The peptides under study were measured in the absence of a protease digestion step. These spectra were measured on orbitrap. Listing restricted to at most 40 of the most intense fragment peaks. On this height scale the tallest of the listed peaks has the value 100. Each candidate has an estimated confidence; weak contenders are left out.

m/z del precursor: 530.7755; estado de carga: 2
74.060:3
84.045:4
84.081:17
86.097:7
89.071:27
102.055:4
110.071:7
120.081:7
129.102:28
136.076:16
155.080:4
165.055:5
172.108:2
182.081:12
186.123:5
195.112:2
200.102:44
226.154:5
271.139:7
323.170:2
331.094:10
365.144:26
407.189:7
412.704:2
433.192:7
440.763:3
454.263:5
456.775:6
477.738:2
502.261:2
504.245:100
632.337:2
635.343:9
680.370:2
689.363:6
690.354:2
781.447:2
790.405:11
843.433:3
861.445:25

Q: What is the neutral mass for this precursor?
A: A neutral mass of 1059.536 Da follows from (m/z − 1.00728) × 2.

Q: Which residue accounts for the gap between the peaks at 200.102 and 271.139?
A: The observed gap, 71.037, agrees with the residue mass of alanine (A), 71.037.

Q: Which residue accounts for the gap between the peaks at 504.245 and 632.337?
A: Gap of 128.092 observed, consistent with residue mass 128.095 for lysine (K).

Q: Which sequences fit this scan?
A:
1) AQATGKPPQY (almost certain, 99%)

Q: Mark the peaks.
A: 504.245 [y4]; 200.102 [b2]; 861.445 [y8]; 84.081 [immonium K-NH3]; 136.076 [immonium Y]; 182.081 [y1]; 790.405 [y7]; 407.189 [y3]; 271.139 [b3]; 689.363 [y6]; 186.123 [int GK]; 226.154 [int KP]; 84.045 [immonium Q-NH3]; 74.060 [immonium T]; 843.433 [y8-H2O]; 632.337 [y5]; 172.108 [a2]; 323.170 [int PPQ]; 195.112 [int PP]

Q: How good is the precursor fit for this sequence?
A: The theoretical m/z is 530.7747, which gives an error of +1.4 ppm.

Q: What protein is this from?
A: Macrophage migration inhibitory factor (MIF, P14174), residues 28 to 37.

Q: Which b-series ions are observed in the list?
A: b2 and b3.

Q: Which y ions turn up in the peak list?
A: y1, y3, y4, y5, y6, y7 and y8.